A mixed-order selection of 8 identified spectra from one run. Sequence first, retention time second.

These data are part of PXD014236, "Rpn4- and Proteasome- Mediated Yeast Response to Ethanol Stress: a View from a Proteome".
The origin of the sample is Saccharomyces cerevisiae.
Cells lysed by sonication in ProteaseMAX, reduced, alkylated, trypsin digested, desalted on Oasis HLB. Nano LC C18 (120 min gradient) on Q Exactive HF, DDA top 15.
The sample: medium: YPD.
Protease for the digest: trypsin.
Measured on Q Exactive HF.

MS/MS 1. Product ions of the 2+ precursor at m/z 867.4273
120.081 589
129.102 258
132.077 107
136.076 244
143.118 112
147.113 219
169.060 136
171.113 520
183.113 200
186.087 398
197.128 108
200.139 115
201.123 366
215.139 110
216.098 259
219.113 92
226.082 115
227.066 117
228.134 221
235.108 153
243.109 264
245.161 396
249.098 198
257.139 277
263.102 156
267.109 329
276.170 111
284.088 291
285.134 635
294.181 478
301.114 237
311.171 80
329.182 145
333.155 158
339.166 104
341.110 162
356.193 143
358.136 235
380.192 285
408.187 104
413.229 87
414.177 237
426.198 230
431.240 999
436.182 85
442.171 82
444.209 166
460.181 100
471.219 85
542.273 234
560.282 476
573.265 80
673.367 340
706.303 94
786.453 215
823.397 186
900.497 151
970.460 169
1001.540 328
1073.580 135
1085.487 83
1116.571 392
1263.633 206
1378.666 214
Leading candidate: LGGQDFDTNLLEHFK [0.99]
Peak annotations:
120.081 589 immonium F
129.102 258 y1-H2O
132.077 107 none
136.076 244 none
143.118 112 a2
147.113 219 y1
169.060 136 none
171.113 520 b2
183.113 200 none
186.087 398 int GQ
197.128 108 none
200.139 115 a3
201.123 366 none
215.139 110 none
216.098 259 int TN
219.113 92 none
226.082 115 none
227.066 117 none
228.134 221 b3
235.108 153 int DF-CO
243.109 264 int GGQ
245.161 396 none
249.098 198 int EH-H2O
257.139 277 int HF-CO
263.102 156 int DF
267.109 329 int EH
276.170 111 y2-H2O
284.088 291 none
285.134 635 int HF
294.181 478 y2
301.114 237 int GQD
311.171 80 int TNL-H2O
329.182 145 int TNL
333.155 158 none
339.166 104 b4-NH3
341.110 162 none
356.193 143 b4
358.136 235 int GGQD
380.192 285 int LEH
408.187 104 none
413.229 87 y3-H2O
414.177 237 int EHF
426.198 230 none
431.240 999 y3
436.182 85 none
442.171 82 none
444.209 166 int DTNL
460.181 100 none
471.219 85 b5
542.273 234 y4-H2O
560.282 476 y4
573.265 80 none
673.367 340 y5
706.303 94 none
786.453 215 y6
823.397 186 none
900.497 151 y7
970.460 169 none
1001.540 328 y8
1073.580 135 none
1085.487 83 none
1116.571 392 y9
1263.633 206 y10
1378.666 214 y11
RT: 77.0 min

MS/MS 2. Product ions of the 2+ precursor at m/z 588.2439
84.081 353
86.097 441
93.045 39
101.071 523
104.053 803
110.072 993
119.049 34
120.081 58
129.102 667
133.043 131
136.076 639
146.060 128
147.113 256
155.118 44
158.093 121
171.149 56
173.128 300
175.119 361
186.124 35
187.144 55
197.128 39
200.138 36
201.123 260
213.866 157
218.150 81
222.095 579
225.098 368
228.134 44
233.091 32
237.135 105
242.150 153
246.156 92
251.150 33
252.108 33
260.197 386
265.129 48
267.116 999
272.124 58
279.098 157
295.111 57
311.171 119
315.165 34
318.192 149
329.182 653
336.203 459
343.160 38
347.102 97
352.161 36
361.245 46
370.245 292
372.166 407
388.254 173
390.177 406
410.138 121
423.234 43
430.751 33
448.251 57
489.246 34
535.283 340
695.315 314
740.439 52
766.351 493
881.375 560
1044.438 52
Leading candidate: MYDAC(cam)STTAR [0.99]
Peak annotations:
84.081 353 none
86.097 441 none
93.045 39 none
101.071 523 none
104.053 803 immonium M
110.072 993 none
119.049 34 none
120.081 58 none
129.102 667 none
133.043 131 immonium C(cam)
136.076 639 immonium Y
146.060 128 none
147.113 256 none
155.118 44 none
158.093 121 y1-NH3
171.149 56 none
173.128 300 none
175.119 361 y1
186.124 35 none
187.144 55 none
197.128 39 none
200.138 36 none
201.123 260 none
213.866 157 none
218.150 81 none
222.095 579 none
225.098 368 none
228.134 44 none
233.091 32 none
237.135 105 none
242.150 153 none
246.156 92 y2
251.150 33 none
252.108 33 none
260.197 386 none
265.129 48 none
267.116 999 a2
272.124 58 none
279.098 157 none
295.111 57 b2
311.171 119 none
315.165 34 none
318.192 149 none
329.182 653 none
336.203 459 none
343.160 38 none
347.102 97 int DAC(cam)
352.161 36 none
361.245 46 none
370.245 292 none
372.166 407 none
388.254 173 none
390.177 406 none
410.138 121 b3
423.234 43 none
430.751 33 none
448.251 57 y4
489.246 34 none
535.283 340 y5
695.315 314 y6
740.439 52 none
766.351 493 y7
881.375 560 y8
1044.438 52 y9
RT: 28.3 min

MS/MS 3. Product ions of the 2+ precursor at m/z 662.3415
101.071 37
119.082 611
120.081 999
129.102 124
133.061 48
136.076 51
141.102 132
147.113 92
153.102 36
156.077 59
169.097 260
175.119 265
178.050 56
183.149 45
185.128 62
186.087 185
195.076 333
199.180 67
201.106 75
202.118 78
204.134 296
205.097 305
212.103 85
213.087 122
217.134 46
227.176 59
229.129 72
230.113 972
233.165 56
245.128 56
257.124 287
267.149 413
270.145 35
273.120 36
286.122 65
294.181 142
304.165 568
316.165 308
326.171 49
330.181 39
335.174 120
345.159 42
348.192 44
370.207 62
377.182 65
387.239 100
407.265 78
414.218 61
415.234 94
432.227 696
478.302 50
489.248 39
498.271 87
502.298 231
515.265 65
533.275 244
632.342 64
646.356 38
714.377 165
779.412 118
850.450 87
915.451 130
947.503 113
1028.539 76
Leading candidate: TQFPAFVTPMGK [0.99]
Peak annotations:
101.071 37 immonium Q
119.082 611 none
120.081 999 immonium F
129.102 124 y1-H2O
133.061 48 none
136.076 51 none
141.102 132 int PA-CO
147.113 92 y1
153.102 36 none
156.077 59 none
169.097 260 int PA
175.119 265 none
178.050 56 none
183.149 45 none
185.128 62 none
186.087 185 none
195.076 333 none
199.180 67 none
201.106 75 none
202.118 78 a2
204.134 296 y2
205.097 305 none
212.103 85 b2-H2O
213.087 122 b2-NH3
217.134 46 int FP-CO
227.176 59 none
229.129 72 none
230.113 972 b2
233.165 56 none
245.128 56 int FP
257.124 287 none
267.149 413 none
270.145 35 none
273.120 36 none
286.122 65 int PMG
294.181 142 none
304.165 568 none
316.165 308 int FPA
326.171 49 none
330.181 39 int FVT-H2O
335.174 120 y3
345.159 42 none
348.192 44 int FVT
370.207 62 none
377.182 65 b3
387.239 100 none
407.265 78 none
414.218 61 y4-H2O
415.234 94 int PAFV
432.227 696 y4
478.302 50 none
489.248 39 none
498.271 87 none
502.298 231 none
515.265 65 y5-H2O
533.275 244 y5
632.342 64 y6
646.356 38 none
714.377 165 none
779.412 118 y7
850.450 87 y8
915.451 130 none
947.503 113 y9
1028.539 76 none
RT: 74.6 min

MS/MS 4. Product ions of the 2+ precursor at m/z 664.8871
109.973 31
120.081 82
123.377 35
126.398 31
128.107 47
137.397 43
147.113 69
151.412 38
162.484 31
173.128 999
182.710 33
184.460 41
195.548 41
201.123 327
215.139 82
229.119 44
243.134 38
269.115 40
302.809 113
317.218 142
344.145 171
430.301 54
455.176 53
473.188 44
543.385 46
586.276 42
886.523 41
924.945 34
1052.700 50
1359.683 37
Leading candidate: SILEDLDLLGIK [0.99]
Peak annotations:
109.973 31 none
120.081 82 none
123.377 35 none
126.398 31 none
128.107 47 none
137.397 43 none
147.113 69 y1
151.412 38 none
162.484 31 none
173.128 999 a2
182.710 33 none
184.460 41 none
195.548 41 none
201.123 327 b2
215.139 82 int LE-CO
229.119 44 int DL
243.134 38 int LE
269.115 40 none
302.809 113 none
317.218 142 y3
344.145 171 int DLD
430.301 54 y4
455.176 53 none
473.188 44 int EDLD
543.385 46 y5
586.276 42 none
886.523 41 y8
924.945 34 none
1052.700 50 none
1359.683 37 none
RT: 108.8 min

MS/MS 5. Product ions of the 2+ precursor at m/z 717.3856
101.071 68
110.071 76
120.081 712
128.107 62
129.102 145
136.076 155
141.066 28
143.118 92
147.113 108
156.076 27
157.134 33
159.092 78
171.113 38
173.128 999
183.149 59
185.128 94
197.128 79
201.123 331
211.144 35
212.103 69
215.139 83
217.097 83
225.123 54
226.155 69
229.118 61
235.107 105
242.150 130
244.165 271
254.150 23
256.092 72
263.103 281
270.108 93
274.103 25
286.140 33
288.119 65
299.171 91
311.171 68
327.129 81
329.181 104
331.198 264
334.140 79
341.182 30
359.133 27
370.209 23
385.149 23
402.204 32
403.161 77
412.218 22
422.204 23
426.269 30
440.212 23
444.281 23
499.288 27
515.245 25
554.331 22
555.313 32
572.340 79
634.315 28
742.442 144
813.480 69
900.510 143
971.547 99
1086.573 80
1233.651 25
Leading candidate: SIFDASAGIQLSPK [0.99]
Peak annotations:
101.071 68 immonium Q
110.071 76 none
120.081 712 immonium F
128.107 62 none
129.102 145 y1-H2O
136.076 155 none
141.066 28 none
143.118 92 int GI-CO
147.113 108 y1
156.076 27 none
157.134 33 none
159.092 78 none
171.113 38 int GI
173.128 999 a2
183.149 59 none
185.128 94 none
197.128 79 none
201.123 331 b2
211.144 35 none
212.103 69 none
215.139 83 none
217.097 83 none
225.123 54 none
226.155 69 y2-H2O
229.118 61 none
235.107 105 int FD-CO
242.150 130 int IQ
244.165 271 y2
254.150 23 none
256.092 72 int DAS-H2O
263.103 281 int FD
270.108 93 none
274.103 25 int DAS
286.140 33 none
288.119 65 none
299.171 91 int GIQ
311.171 68 int QLS-H2O
327.129 81 none
329.181 104 int QLS
331.198 264 y3
334.140 79 int FDA
341.182 30 none
359.133 27 none
370.209 23 int AGIQ
385.149 23 none
402.204 32 none
403.161 77 none
412.218 22 none
422.204 23 none
426.269 30 y4-H2O
440.212 23 none
444.281 23 y4
499.288 27 none
515.245 25 none
554.331 22 y5-H2O
555.313 32 y5-NH3
572.340 79 y5
634.315 28 none
742.442 144 y7
813.480 69 y8
900.510 143 y9
971.547 99 y10
1086.573 80 y11
1233.651 25 y12
RT: 78.4 min

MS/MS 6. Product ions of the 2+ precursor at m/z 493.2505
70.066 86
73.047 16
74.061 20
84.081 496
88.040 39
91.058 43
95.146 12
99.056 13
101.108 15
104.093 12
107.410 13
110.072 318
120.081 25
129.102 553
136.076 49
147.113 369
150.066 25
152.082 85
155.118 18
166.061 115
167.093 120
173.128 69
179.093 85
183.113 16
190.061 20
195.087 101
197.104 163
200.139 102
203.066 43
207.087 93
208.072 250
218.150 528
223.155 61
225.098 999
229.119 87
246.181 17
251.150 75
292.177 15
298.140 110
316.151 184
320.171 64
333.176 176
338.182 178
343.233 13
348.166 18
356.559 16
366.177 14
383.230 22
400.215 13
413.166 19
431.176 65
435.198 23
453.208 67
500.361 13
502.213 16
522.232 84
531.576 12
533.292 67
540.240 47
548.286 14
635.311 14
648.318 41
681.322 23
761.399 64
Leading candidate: SHLDSIDAK [0.99]
Peak annotations:
70.066 86 none
73.047 16 none
74.061 20 none
84.081 496 immonium K-NH3
88.040 39 immonium D
91.058 43 none
95.146 12 none
99.056 13 none
101.108 15 immonium K
104.093 12 none
107.410 13 none
110.072 318 immonium H
120.081 25 none
129.102 553 y1-H2O
136.076 49 none
147.113 369 y1
150.066 25 none
152.082 85 none
155.118 18 none
166.061 115 none
167.093 120 none
173.128 69 none
179.093 85 none
183.113 16 none
190.061 20 none
195.087 101 none
197.104 163 a2
200.139 102 y2-H2O
203.066 43 int DS
207.087 93 b2-H2O
208.072 250 none
218.150 528 y2
223.155 61 int HL-CO
225.098 999 b2
229.119 87 int LD
246.181 17 none
251.150 75 int HL
292.177 15 none
298.140 110 none
316.151 184 y3-NH3
320.171 64 b3-H2O
333.176 176 y3
338.182 178 b3
343.233 13 none
348.166 18 none
356.559 16 none
366.177 14 int HLD
383.230 22 none
400.215 13 none
413.166 19 none
431.176 65 int DSID
435.198 23 b4-H2O
453.208 67 b4
500.361 13 none
502.213 16 none
522.232 84 b5-H2O
531.576 12 none
533.292 67 y5
540.240 47 b5
548.286 14 none
635.311 14 b6-H2O
648.318 41 y6
681.322 23 none
761.399 64 y7
RT: 24.6 min

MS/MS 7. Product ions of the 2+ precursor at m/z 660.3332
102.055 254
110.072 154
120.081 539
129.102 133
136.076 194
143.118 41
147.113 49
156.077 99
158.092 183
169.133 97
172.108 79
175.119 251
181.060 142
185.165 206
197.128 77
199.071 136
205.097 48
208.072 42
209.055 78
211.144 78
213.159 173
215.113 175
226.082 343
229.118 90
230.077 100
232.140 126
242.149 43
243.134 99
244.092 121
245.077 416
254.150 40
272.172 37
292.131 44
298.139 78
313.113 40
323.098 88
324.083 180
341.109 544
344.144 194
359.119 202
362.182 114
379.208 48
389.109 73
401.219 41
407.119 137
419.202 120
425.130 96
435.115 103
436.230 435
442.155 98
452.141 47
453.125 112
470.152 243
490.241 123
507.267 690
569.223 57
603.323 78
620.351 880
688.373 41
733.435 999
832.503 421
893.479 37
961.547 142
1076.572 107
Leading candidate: ENDEVLLAGFGR [0.99]
Peak annotations:
102.055 254 a1
110.072 154 none
120.081 539 immonium F
129.102 133 none
136.076 194 none
143.118 41 none
147.113 49 none
156.077 99 none
158.092 183 y1-NH3
169.133 97 none
172.108 79 none
175.119 251 y1
181.060 142 none
185.165 206 int VL-CO
197.128 77 none
199.071 136 none
205.097 48 int GF
208.072 42 none
209.055 78 none
211.144 78 none
213.159 173 int VL
215.113 175 y2-NH3
226.082 343 b2-H2O
229.118 90 int EV
230.077 100 int ND
232.140 126 y2
242.149 43 int LAG
243.134 99 none
244.092 121 b2
245.077 416 int DE
254.150 40 none
272.172 37 none
292.131 44 none
298.139 78 none
313.113 40 none
323.098 88 none
324.083 180 none
341.109 544 b3-H2O
344.144 194 int DEV
359.119 202 b3
362.182 114 y3-NH3
379.208 48 y3
389.109 73 none
401.219 41 none
407.119 137 none
419.202 120 y4-NH3
425.130 96 none
435.115 103 none
436.230 435 y4
442.155 98 none
452.141 47 none
453.125 112 none
470.152 243 b4-H2O
490.241 123 y5-NH3
507.267 690 y5
569.223 57 b5-H2O
603.323 78 y6-NH3
620.351 880 y6
688.373 41 none
733.435 999 y7
832.503 421 y8
893.479 37 none
961.547 142 y9
1076.572 107 y10
RT: 76.5 min

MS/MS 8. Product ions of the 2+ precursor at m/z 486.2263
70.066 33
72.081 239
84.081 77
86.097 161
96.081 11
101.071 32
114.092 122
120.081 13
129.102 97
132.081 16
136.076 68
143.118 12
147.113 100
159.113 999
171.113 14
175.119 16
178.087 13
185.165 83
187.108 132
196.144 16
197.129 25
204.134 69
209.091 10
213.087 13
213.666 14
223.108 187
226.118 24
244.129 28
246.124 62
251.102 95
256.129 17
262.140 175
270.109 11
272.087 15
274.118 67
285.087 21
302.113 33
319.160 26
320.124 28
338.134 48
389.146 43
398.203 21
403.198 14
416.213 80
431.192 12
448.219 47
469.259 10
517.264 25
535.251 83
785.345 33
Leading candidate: SVSYSWDK [0.99]
Peak annotations:
70.066 33 none
72.081 239 immonium V
84.081 77 immonium K-NH3
86.097 161 none
96.081 11 none
101.071 32 none
114.092 122 none
120.081 13 none
129.102 97 y1-H2O
132.081 16 none
136.076 68 immonium Y
143.118 12 none
147.113 100 y1
159.113 999 a2
171.113 14 none
175.119 16 none
178.087 13 none
185.165 83 none
187.108 132 b2
196.144 16 none
197.129 25 none
204.134 69 none
209.091 10 none
213.087 13 none
213.666 14 none
223.108 187 int SY-CO
226.118 24 none
244.129 28 y2-H2O
246.124 62 int SW-CO
251.102 95 int SY
256.129 17 b3-H2O
262.140 175 y2
270.109 11 none
272.087 15 none
274.118 67 int SW
285.087 21 none
302.113 33 int WD
319.160 26 none
320.124 28 int SYS-H2O
338.134 48 int SYS
389.146 43 int SWD
398.203 21 none
403.198 14 none
416.213 80 none
431.192 12 y3-NH3
448.219 47 y3
469.259 10 none
517.264 25 none
535.251 83 y4
785.345 33 y6
RT: 40.8 min